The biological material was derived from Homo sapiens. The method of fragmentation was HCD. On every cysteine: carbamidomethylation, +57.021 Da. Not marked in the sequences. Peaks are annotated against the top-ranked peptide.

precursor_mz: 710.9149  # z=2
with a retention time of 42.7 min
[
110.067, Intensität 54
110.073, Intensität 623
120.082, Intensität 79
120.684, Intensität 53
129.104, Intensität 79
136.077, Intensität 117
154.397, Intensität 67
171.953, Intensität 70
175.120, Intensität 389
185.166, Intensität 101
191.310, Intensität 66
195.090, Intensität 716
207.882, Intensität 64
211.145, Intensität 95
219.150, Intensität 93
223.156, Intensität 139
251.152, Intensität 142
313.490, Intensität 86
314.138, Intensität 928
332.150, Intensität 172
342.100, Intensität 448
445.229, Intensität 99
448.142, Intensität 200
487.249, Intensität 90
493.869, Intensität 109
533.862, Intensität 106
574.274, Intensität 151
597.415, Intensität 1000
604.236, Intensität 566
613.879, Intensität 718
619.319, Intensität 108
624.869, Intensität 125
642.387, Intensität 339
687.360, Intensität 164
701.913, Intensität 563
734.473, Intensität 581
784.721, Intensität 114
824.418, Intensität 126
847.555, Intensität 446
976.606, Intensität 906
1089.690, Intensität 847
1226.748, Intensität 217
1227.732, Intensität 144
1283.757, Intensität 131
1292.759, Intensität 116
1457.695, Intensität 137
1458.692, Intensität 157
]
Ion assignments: 175.120: y1, 597.415: y5, 734.473: y6, 847.555: y7, 976.606: y8, 1089.690: y9, 1226.748: y10, 613.879: y10^2+, 1283.757: y11, 642.387: y11^2+, 195.090: b2, 332.150: b3, 445.229: b4, 574.274: b5, 687.360: b6, 824.418: b7, 314.138: b3-H2O, 701.913: parent-H2O^2+, 211.145: int PL, 223.156: int HI-CO, 251.152: int HI, 110.073: imm. H
Sequence: HGHIELHPLLVR, 99%
PTMs: none; Molecular formula: C65H105N21O15; Monoisotopic mass: 1419.8099 Da; Matched intensity: 74%; Source protein: Deoxynucleoside triphosphate triphosphohydrolase SAMHD1 (SAMHD1, Q9Y3Z3); Taxon: Homo sapiens; Order not shown by the fragments: P8-V11